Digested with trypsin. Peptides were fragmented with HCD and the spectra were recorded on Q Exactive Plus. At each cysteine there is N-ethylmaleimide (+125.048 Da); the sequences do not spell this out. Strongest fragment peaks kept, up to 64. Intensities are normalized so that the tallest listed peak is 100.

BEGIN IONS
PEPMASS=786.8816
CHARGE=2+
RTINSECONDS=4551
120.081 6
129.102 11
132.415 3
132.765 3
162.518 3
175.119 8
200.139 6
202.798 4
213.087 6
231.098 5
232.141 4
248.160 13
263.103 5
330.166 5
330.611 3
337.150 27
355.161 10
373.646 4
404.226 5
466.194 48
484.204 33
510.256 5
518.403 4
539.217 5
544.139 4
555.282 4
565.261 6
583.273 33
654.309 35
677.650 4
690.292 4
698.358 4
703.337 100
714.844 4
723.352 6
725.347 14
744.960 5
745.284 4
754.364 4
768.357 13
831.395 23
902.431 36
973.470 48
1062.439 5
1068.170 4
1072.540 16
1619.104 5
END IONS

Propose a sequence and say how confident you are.
* QAATEVAAQPSDATGR | confident

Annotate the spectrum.
* 703.337 = y7
* 973.470 = y10
* 902.431 = y9
* 654.309 = b7-NH3
* 484.204 = b5-NH3
* 583.273 = b6-NH3
* 831.395 = y8
* 1072.540 = y11
* 725.347 = b8-NH3
* 355.161 = b4-NH3
* 175.119 = y1
* 213.087 = internal TE-H2O
* 231.098 = internal TE
* 404.226 = y4
* 330.166 = internal TEV
* 232.141 = y2